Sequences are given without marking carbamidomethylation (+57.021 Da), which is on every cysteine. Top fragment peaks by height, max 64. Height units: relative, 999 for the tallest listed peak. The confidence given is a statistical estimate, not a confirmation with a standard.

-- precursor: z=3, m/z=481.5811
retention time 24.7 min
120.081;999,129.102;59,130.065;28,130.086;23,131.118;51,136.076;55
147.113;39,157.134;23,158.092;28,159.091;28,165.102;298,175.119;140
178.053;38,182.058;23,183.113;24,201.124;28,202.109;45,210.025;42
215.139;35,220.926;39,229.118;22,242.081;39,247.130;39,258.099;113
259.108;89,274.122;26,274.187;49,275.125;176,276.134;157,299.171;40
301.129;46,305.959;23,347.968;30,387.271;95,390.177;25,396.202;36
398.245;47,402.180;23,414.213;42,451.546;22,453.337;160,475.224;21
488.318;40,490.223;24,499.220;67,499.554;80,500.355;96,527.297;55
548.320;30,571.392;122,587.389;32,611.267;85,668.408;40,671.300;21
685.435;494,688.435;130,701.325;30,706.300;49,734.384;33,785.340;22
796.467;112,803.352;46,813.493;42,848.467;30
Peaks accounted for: {"Y immonium": 136.076, "y1-17": 158.092, "y1": 175.119, "b2": 301.129, "b3-18": 396.202, "y7^2": 402.180, "b3": 414.213, "y4": 490.223, "b4": 527.297, "y6": 706.300, "y7-18": 785.340, "y7": 803.352}
Ranked matches:
* HYLILPSEEEGR	good
Modifications: none
Molecular formula: C64H99N17O21
Calculated monoisotopic mass: 1441.7201 Da
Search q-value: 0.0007
Observed mass: 1441.721 Da
Probably co-isolated: FQNALLVR [z=2] - y2 274.187, b2 276.134, y3 387.271, b3 390.177, y4 500.355, y5 571.392, y6 685.435, y7 813.493

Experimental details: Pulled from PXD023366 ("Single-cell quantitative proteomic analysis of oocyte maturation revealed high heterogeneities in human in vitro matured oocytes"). Organism(s): Homo sapiens. The sample: material: oocyte (single cell); time: metaphase II; treatment: in vivo maturation. Digested with trypsin. Fragment spectra were generated by HCD and measured on Q Exactive HF.